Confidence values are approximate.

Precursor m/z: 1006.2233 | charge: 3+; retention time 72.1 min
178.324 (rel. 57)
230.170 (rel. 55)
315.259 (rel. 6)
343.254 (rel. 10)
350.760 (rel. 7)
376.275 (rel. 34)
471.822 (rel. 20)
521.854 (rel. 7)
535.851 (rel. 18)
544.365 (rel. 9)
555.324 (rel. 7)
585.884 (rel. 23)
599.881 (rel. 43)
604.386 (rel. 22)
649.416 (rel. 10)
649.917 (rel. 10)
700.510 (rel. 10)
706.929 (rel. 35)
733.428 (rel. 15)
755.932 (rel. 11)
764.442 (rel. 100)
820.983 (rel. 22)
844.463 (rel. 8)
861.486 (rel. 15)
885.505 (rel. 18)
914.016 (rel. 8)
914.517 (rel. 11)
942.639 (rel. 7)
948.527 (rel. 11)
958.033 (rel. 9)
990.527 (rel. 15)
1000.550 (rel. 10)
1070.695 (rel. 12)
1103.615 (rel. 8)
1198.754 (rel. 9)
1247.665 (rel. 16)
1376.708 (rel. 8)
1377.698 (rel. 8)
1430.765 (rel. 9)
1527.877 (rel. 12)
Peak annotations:
230.170 → tag ion
315.259 → a1
343.254 → b1
350.760 → b2²⁺
376.275 → y1
471.822 → b4²⁺
535.851 → b5²⁺
599.881 → b6²⁺
604.386 → y2
649.416 → b7²⁺
649.917 → b7²⁺ isotope
700.510 → b2
706.929 → b8²⁺
733.428 → y3
755.932 → b9-NH3²⁺
764.442 → b9²⁺
820.983 → b10²⁺
844.463 → y4-NH3
861.486 → y4
885.505 → b11²⁺
914.016 → b12²⁺
914.517 → b12²⁺ isotope
942.639 → b4
948.527 → b13-H2O²⁺
990.527 → y5
1000.550 → p-NH3³⁺
1070.695 → b5
1103.615 → y6
1198.754 → b6
1247.665 → y8
1376.708 → y9
1527.877 → b9
Ranking:
1. (tmt)-IK(tmt)LEQQVDDLEGSLEQEK(succ)K(tmt) (prob. 0.90)
Theoretical neutral mass: 3015.6584 Da | Precursor mass error: -3.4 ppm | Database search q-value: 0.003 | Residues whose order the peaks leave open: L3-E4

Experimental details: The analysed material came from Mus musculus. Experimental condition: strain: C57BL/6J; material: quadriceps muscle; extract: TiO2 phosphopeptide enrichment (acetyl-lysine flow-through); sex: female; mixed groups: young, aged, aged + Corylin, pooled reference. Digestion was done with trypsin. Spectrometer: Orbitrap Fusion Lumos.